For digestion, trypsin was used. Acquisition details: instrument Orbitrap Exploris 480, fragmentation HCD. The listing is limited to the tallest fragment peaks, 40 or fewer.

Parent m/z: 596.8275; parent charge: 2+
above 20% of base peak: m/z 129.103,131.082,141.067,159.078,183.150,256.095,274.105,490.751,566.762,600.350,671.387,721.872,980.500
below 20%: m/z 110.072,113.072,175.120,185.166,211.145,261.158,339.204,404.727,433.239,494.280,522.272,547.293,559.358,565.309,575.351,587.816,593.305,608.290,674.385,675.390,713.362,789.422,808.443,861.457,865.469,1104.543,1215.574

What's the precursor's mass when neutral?
(m/z − 1.00728) × 2 = 1191.640 Da.

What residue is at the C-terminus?
That is arginine (R).

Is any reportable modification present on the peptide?
No.

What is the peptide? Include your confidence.
1) VIDGHAPGLTGR, firm, 99%

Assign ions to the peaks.
600.350 = y6, 671.387 = y7, 980.500 = y10, 490.751 = y10^2+, 131.082 = int TG-CO, 141.067 = int TG-H2O, 159.078 = int TG, 185.166 = a2, 593.305 = b6, 522.272 = b5, 404.727 = y8^2+, 433.239 = y9^2+, 547.293 = y11^2+, 808.443 = y8, 565.309 = a6, 865.469 = y9, 175.120 = y1, 110.072 = imm. H, 339.204 = int APGL

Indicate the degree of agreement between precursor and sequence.
Theory gives m/z 596.8253; the error is then +3.7 ppm.

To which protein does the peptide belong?
Adenine deaminase (ade, A0A4P6HQV5, Solidesulfovibrio carbinolicus), residues 200 to 211.